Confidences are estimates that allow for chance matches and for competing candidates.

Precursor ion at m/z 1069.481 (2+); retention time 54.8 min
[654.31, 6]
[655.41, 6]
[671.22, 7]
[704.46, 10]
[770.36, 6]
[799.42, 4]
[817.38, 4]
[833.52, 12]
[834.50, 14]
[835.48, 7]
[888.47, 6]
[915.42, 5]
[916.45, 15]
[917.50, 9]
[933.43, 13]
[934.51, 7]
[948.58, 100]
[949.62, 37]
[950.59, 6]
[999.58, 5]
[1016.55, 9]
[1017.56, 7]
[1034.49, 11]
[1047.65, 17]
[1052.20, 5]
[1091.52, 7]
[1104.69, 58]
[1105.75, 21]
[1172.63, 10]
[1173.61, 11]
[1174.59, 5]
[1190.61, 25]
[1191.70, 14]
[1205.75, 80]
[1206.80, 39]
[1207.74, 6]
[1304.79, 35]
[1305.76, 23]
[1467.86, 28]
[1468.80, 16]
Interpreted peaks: 704.46 y7+; 833.52 y8+; 948.58 y9+; 1047.65 y10+; 1104.69 y11+; 1205.75 y12+; 1304.79 y13+; 1467.86 y14+; 671.22 b5+; 834.50 b6+; 933.43 b7+; 1034.49 b8+; 1091.52 b9+; 1190.61 b10+; 654.31 b5-NH3+; 817.38 b6-NH3+; 915.42 b7-H2O+; 916.45 b7-NH3+; 1016.55 b8-H2O+; 1172.63 b10-H2O+; 1173.61 b10-NH3+; 835.48 b6+ isotope; 917.50 b7-NH3+ isotope; 934.51 b7+ isotope; 949.62 y9+ isotope; 1105.75 y11+ isotope; 1174.59 b10-NH3+ isotope; 1191.70 b10+ isotope; 1206.80 y12+ isotope; 1305.76 y13+ isotope; 1468.80 y14+ isotope
Rank 1: YDNDYYVTGVN(+0.98)ESNATALK - 90%
PTMs: deamidation on N11; Elemental formula: C93H136N22O36; Monoisotopic mass: 2136.9488 Da; Species: Butyrivibrio fibrisolvens; Neutral mass: 2136.947 Da

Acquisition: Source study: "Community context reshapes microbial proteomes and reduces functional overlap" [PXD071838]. Digestion protease: trypsin. Ions fragmented via CID. Expect fragment mass errors of up to 0.5 m/z.